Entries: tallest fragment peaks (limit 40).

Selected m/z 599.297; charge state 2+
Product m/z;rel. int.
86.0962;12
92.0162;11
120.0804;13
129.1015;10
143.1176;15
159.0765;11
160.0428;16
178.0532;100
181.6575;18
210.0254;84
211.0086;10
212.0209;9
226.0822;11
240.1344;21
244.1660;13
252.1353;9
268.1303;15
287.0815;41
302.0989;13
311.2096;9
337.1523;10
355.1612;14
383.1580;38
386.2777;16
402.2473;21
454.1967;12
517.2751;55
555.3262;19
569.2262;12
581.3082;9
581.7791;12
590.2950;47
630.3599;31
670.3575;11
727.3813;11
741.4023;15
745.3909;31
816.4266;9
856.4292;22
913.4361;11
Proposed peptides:
  HTVDDGLD(cam)IR (35%)
Peak assignments:
imm L/I: 86.0962
y4-H2O: 555.3262
precursor-H2O(2+): 590.2950
y5: 630.3599
y6-H2O: 727.3813
y6: 745.3909

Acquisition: Sample source (organism): Mus musculus. The sample: material: keratinocytes; genotype: Cre-inducible TurboID-MAP3K1 transgenic. The proteins were cleaved with trypsin. Peptides were fragmented with HCD and the spectra were recorded on Orbitrap Eclipse.